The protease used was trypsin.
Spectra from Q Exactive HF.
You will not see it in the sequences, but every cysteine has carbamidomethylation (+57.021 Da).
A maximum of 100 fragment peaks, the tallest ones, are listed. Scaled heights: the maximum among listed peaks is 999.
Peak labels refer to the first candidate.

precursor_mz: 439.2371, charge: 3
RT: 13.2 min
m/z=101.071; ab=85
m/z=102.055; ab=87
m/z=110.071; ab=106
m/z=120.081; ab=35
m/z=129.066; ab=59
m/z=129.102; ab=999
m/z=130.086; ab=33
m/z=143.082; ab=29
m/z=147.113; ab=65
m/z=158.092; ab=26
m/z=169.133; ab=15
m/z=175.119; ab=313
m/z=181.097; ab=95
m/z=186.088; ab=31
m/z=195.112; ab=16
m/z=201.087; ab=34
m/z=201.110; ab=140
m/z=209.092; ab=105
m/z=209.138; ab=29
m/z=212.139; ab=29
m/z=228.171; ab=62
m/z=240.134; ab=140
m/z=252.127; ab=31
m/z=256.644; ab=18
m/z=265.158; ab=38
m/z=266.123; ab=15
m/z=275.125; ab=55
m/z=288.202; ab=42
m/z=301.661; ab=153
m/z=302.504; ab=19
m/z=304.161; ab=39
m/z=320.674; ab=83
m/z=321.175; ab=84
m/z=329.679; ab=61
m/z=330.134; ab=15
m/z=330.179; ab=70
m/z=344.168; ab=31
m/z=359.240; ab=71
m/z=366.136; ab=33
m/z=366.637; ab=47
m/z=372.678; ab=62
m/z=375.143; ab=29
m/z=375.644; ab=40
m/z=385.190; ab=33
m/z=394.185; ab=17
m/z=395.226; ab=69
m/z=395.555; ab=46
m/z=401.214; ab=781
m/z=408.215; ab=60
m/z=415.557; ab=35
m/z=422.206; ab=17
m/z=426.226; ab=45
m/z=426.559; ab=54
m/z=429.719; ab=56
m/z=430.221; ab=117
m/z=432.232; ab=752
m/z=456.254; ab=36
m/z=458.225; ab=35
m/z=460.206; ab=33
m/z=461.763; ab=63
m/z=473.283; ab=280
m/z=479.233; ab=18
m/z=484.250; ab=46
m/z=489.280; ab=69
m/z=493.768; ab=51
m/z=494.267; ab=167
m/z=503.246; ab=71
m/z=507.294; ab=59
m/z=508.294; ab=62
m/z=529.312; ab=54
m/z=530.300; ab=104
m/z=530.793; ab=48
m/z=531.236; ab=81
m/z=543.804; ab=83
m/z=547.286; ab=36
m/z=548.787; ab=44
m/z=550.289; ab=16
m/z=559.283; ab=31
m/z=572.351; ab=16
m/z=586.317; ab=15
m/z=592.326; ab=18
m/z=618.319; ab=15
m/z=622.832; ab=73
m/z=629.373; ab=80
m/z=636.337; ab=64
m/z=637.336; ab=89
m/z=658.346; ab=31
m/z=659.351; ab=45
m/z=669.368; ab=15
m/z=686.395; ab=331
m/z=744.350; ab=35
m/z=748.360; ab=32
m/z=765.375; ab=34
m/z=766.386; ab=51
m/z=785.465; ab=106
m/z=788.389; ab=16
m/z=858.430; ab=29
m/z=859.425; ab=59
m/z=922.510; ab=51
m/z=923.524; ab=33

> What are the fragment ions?
686.395 y7, 175.119 y1, 473.283 y4, 110.071 imm. H, 785.465 y8, 530.300 y10(2+), 101.071 a2, 531.236 b5, 629.373 y6, 622.832 y12(2+), 359.240 y3, 503.246 a5, 461.763 y9(2+), 372.678 b8(2+), 129.066 b2, 922.510 y9, 288.202 y2, 456.254 y4-17, 744.350 b8, 415.557 y12(3+), 460.206 GQHH internal, 344.168 b7(2+), 158.092 y1-17, 479.233 b10(2+), 394.185 b4, 572.351 y5, 669.368 y7-17, 266.123 b5(2+)

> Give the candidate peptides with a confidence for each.
AGQHHVGGVNAIR [0.99]